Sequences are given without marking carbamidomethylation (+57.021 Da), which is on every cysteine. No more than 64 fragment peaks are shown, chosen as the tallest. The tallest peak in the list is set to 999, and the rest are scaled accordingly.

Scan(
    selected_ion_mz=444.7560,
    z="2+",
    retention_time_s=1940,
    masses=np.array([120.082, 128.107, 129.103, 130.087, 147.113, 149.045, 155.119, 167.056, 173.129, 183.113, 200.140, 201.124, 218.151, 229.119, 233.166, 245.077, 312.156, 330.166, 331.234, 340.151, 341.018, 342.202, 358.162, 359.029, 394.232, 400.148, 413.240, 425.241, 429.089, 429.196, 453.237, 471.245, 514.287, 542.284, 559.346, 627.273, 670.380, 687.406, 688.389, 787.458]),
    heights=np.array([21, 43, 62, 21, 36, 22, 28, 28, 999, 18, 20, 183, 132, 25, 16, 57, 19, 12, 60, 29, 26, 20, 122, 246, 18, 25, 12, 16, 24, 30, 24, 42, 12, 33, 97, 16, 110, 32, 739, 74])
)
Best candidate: TVQ[+0.9840]DLLAK
Estimated confidence: 99%
Modifications: deamidation on Q3 | Elemental formula: C39H69N9O14 | Precursor error: +1.2 ppm | Intensity explained: 81% | From protein: Tuftelin (TUFT1, Q9NNX1) | Protein positions: 175-182 | Protein's organism: Homo sapiens | Observed mass: 887.497 Da | Order taken from the database: D4-L5
Assigned peaks: 129.103 (y1-H2O), 130.087 (y1-NH3), 147.113 (y1), 173.129 (a2), 183.113 (b2-H2O), 200.140 (y2-H2O), 201.124 (b2), 218.151 (y2), 229.119 (int. VQ[+0.9840]), 245.077 (int. Q[+0.9840]D), 312.156 (b3-H2O), 330.166 (b3), 331.234 (y3), 342.202 (int. DLL), 358.162 (int. Q[+0.9840]DL), 394.232 (y7++), 413.240 (int. DLLA), 471.245 (int. Q[+0.9840]DLL), 559.346 (y5), 670.380 (y6-H2O), 688.389 (y6), 787.458 (y7)

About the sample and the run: Organism: Homo sapiens. Cleaved with trypsin. Note that fragmentation was by HCD.